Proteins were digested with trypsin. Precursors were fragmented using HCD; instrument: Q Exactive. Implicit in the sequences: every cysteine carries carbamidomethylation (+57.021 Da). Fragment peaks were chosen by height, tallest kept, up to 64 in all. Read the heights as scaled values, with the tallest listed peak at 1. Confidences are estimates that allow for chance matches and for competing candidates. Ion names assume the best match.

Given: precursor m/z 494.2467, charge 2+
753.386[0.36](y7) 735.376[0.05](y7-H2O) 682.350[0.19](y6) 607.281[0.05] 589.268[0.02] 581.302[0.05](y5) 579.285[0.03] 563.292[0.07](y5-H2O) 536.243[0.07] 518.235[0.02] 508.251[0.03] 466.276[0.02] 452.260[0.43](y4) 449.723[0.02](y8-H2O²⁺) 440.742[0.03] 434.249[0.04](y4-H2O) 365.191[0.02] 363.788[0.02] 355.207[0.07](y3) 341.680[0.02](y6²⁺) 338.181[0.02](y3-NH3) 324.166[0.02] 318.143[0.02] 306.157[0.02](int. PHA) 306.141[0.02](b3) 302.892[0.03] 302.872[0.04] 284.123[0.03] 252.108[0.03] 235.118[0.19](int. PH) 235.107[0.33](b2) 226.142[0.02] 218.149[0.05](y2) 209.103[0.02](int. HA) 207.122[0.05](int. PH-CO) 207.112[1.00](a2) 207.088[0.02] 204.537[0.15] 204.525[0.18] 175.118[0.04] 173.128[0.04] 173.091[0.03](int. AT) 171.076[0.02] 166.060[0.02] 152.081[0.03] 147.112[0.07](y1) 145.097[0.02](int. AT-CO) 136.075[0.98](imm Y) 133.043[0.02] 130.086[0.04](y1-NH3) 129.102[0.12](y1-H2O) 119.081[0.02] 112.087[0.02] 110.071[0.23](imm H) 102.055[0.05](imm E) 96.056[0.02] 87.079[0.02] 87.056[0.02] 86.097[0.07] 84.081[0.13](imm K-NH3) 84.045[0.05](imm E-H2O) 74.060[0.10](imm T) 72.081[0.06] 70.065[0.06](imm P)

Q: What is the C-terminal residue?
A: Lysine, K.

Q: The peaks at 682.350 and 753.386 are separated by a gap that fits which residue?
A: The separation is 71.036, consistent with alanine (A) at residue mass 71.037.

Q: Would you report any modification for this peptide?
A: Nope.

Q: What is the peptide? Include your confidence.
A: AYATEPHAK - confident, 99%

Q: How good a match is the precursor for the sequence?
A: We calculate m/z 494.2483, so the error is -3.3 ppm.

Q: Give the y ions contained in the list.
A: y1, y2, y3, y4, y5, y6 and y7.